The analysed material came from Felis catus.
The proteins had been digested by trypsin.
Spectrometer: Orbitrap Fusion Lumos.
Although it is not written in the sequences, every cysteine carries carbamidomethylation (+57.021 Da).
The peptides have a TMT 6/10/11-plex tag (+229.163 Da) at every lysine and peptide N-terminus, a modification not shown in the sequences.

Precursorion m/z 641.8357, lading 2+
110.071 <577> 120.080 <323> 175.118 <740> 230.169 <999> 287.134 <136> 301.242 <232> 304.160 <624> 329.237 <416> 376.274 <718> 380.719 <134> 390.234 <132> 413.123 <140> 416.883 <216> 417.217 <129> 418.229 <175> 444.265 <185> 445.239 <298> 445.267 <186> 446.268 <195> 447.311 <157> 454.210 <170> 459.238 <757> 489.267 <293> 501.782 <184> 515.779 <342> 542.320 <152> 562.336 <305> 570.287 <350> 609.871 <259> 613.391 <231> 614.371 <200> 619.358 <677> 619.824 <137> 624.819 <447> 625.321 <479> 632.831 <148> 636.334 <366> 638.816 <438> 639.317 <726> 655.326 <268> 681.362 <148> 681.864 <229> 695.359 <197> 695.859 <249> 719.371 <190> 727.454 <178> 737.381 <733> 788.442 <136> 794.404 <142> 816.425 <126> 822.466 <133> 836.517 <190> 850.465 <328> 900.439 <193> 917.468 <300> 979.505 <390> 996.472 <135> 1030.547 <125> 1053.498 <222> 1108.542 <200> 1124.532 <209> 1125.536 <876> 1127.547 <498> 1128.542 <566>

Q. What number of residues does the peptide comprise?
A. It has 9 residues.

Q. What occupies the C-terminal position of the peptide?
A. Arginine, R.

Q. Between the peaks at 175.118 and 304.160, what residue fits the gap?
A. The spacing comes out at 129.042. That corresponds to glutamate (E), residue mass 129.043.

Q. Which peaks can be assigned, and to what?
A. 120.080 = immonium F; 175.118 = y1; 230.169 = whole tag; 287.134 = y2-NH3; 304.160 = y2; 390.234 = a2; 418.229 = b2; 489.267 = b3; 632.831 = precursor-H2O 2+; 636.334 = b4; 719.371 = b5-H2O; 737.381 = b5; 794.404 = y6; 822.466 = a6; 850.465 = b6; 979.505 = b7; 996.472 = y8; 1108.542 = b8

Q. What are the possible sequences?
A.
1. GMAFTLEER: very strong

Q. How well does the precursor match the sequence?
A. Calculated m/z: 641.8368; error: -1.7 ppm.

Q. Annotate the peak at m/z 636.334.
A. m/z 636.334 is due to b4, that is, the first 4 residues (GMAF), charge 1+.

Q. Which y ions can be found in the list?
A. y1, y2, y6 and y8.

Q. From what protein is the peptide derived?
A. Malic enzyme (ME3, A0ABI7YKI8), residues 160 to 168.